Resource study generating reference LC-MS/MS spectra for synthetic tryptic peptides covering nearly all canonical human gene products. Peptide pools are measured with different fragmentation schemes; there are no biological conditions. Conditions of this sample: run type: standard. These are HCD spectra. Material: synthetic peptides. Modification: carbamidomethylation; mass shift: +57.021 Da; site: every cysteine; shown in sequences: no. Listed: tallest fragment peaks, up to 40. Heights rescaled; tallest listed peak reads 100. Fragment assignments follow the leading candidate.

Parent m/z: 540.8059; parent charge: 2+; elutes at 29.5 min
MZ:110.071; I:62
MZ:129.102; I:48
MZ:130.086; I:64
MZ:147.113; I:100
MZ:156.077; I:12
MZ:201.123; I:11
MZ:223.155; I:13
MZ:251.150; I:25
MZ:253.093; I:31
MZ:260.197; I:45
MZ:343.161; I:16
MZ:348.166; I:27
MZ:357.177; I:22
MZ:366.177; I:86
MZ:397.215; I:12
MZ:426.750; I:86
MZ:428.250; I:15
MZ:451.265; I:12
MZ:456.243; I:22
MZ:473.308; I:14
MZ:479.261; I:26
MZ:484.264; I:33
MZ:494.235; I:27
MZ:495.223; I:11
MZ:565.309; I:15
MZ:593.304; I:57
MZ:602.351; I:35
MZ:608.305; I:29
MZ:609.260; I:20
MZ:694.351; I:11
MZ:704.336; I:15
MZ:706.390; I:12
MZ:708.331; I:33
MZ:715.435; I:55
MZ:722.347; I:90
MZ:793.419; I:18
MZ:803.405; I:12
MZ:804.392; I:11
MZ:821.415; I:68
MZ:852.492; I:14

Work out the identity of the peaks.
imm(H) 110.07, y1-H2O 129.10, y1-NH3 130.09, y1 147.11, a2 201.12, int(HL-CO) 223.16, int(HL) 251.15, int(DH) 253.09, y2 260.20, int(ENV) 343.16, b3-H2O 348.17, int(LEN) 357.18, b3 366.18, y7++ 426.75, a4 451.27, int(LENV) 456.24, y4 473.31, b4 479.26, y8++ 484.26, int(HLEN) 494.24, int(DHLE) 495.22, y5 602.35, b5 608.31, a6 694.35, b6-H2O 704.34, y6 715.44, b6 722.35, a7 793.42, b7-H2O 803.41, b7-NH3 804.39, b7 821.42, y7 852.49

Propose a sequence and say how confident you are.
#1 LDHLENVIK (99%)

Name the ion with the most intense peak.
Ion y1 is the peak at m/z 147.113: the last residue (K), charge 1+.

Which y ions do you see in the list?
y1, y2, y4, y5, y6, y7 and y8.